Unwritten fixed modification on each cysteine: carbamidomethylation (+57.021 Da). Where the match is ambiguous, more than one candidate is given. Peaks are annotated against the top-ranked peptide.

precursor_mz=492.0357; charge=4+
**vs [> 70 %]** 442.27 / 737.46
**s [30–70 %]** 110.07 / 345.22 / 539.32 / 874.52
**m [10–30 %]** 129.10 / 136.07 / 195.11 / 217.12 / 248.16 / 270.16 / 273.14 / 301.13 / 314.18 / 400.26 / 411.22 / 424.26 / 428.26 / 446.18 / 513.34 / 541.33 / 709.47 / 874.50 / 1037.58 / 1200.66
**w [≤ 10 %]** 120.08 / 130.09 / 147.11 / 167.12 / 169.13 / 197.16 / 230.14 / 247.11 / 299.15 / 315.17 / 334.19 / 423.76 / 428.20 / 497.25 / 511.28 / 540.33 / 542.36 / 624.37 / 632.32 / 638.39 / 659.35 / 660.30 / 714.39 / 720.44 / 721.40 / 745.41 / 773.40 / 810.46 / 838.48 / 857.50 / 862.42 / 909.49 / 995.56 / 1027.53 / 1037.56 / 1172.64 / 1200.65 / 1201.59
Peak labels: 147.11: y1 +K | 248.16: y2 +T | 345.22: y3 +P | 442.27: y4 +P | 539.32: y5 +P | 270.16: y5²⁺ | 315.17: b3 +KAD | 428.26: b4 +I | 541.33: b5 +I | 638.39: b6 +P | 737.46: b7 +V | 874.52: b8 +H | 1037.58: b9 +Y | 1200.65: b10 +Y | 130.09: y1-NH3 | 424.26: y4-H2O | 874.50: y15-H2O²⁺ | 411.22: b4-NH3 | 720.44: b7-NH3 | 857.50: b8-NH3 | 400.26: a4 | 513.34: a5 | 273.14: internal HY-CO | 301.13: internal HY | 773.40: internal PVHYYL | 110.07: H immonium | 136.07: Y immonium
Peptide: KADIIPVHYYLIPPPTK (99%)
Calculated monoisotopic mass: 1964.1135 Da
Error: +0.1 ppm
Intensity explained: 69%
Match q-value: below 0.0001
Protein's organism: Oryctolagus cuniculus
Neutral mass: 1964.114 Da

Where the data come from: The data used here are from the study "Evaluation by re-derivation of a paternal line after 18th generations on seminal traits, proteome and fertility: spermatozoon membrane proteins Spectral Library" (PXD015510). The sample originates from Oryctolagus cuniculus cuniculus. The study asks whether 18 generations of selection for daily growth in a paternal rabbit line changed seminal traits, seminal plasma and sperm proteome, and fertility, comparing two groups re-derived from vitrified embryos. This dataset is the spectral library for spermatozoon membrane proteins, built from a pool of all membrane samples. Sample conditions: strain: paternal line R; material: spermatozoa. The protease used was trypsin. The peptides were measured on TripleTOF 5600.